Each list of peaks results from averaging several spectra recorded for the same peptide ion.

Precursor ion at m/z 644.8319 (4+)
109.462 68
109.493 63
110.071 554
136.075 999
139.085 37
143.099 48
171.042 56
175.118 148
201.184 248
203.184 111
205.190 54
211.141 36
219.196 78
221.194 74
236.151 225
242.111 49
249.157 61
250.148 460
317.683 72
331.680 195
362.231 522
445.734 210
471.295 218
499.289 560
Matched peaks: 110.071 = imm(H), 136.075 = imm(Y), 175.118 = y1, 250.148 = b2 2+, 331.680 = b3 2+, 362.231 = b1, 445.734 = b5 2+, 471.295 = a2, 499.289 = b2
Hits:
1. (+304.21)-GHYLN(+0.98)ATAGTC(+57.02)EEM(+15.99)IK(+304.21)R, 0.90
Modifications: an iTRAQ 8-plex tag on the N-terminus, deamidation on N5, carbamidomethylation on C11, oxidation on M14 and an iTRAQ 8-plex tag on K16
Matched intensity: 75%
Backbone bonds with an ion: 5 of 16
Stretches of unproven order: L4-N5, A6-K16

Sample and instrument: The sample material stems from Arabidopsis thaliana. Ion dissociation was performed by HCD.